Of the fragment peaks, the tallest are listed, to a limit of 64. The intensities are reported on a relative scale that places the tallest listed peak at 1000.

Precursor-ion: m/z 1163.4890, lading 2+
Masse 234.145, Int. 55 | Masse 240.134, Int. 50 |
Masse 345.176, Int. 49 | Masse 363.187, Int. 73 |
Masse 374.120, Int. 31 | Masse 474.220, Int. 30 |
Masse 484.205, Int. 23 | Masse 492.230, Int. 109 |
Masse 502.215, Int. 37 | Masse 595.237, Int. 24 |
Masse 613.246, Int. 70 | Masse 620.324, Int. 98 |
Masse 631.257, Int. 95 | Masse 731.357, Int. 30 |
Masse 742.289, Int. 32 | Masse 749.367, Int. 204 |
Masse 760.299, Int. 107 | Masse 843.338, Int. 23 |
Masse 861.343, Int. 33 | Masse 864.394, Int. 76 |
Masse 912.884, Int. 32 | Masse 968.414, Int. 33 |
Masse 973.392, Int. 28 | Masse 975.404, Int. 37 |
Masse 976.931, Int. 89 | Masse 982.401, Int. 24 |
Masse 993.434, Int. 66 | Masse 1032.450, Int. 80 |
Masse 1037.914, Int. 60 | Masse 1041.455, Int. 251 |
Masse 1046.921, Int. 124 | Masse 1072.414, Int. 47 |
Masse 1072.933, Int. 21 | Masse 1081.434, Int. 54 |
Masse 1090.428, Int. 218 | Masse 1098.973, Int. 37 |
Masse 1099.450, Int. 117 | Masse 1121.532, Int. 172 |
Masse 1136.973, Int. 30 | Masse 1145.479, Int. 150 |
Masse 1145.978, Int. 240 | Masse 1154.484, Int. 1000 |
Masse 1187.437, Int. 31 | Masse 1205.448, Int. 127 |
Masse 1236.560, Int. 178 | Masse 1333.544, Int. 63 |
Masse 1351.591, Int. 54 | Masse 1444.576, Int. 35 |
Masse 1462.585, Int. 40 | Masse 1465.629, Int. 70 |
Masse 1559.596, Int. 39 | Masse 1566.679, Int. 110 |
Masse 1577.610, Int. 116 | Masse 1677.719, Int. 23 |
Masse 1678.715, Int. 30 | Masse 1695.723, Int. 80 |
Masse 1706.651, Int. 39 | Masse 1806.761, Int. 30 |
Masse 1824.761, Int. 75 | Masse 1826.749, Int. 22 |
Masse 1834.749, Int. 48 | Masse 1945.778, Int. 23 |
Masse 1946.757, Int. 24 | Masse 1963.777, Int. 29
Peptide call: EDEKEETNDDKEDEKEESK, probability 0.99
Modified residues: none
Calculated mass: 2324.9616 Da
Matched intensity: 87%
Backbone bonds with an ion: 17 of 18
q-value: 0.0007
Observed mass: 2324.963 Da
Stretches of unproven order: S18-K19
Identified fragments: 234.15 is y2; 345.18 is y3-H2O; 363.19 is y3; 374.12 is b3; 474.22 is y4-H2O; 484.21 is b4-H2O; 492.23 is y4; 502.22 is b4; 613.25 is b5-H2O; 620.32 is y5; 631.26 is b5; 731.36 is y6-H2O; 742.29 is b6-H2O; 749.37 is y6; 760.30 is b6; 843.34 is b7-H2O; 861.34 is b7; 864.39 is y7; 912.88 is y15²⁺; 968.41 is y16-NH3²⁺; 973.39 is b16-H2O²⁺; 976.93 is y16²⁺; 982.40 is b16²⁺; 993.43 is y8; 1032.45 is y17-H2O²⁺; 1037.91 is b17-H2O²⁺; 1041.46 is y17²⁺; 1046.92 is b17²⁺; 1072.41 is b9-H2O; 1081.43 is b18-H2O²⁺; 1090.43 is b9; 1098.97 is y18²⁺; 1121.53 is y9; 1154.48 is precursor-H2O²⁺; 1187.44 is b10-H2O; 1205.45 is b10; 1236.56 is y10; 1333.54 is b11; 1351.59 is y11; 1444.58 is b12-H2O; 1462.59 is b12; 1465.63 is y12; 1559.60 is b13-H2O; 1566.68 is y13; 1577.61 is b13; 1677.72 is y14-H2O; 1678.72 is y14-H2O 13C; 1695.72 is y14; 1706.65 is b14; 1806.76 is y15-H2O; 1824.76 is y15; 1834.75 is b15; 1945.78 is b16-H2O; 1946.76 is b16-NH3; 1963.78 is b16

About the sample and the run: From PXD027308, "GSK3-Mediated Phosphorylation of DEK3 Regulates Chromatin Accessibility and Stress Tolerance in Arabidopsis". The sample analysed here came from Arabidopsis thaliana. The sample: material: seedling nuclei; time: 10 days old; genotype: DEK3-GFP wild type; treatment: GFP immunoprecipitation; extract: anti-GFP pull-down of cross-linked nuclear extract. Protease for the digest: trypsin. Acquisition details: instrument Q Exactive, fragmentation HCD.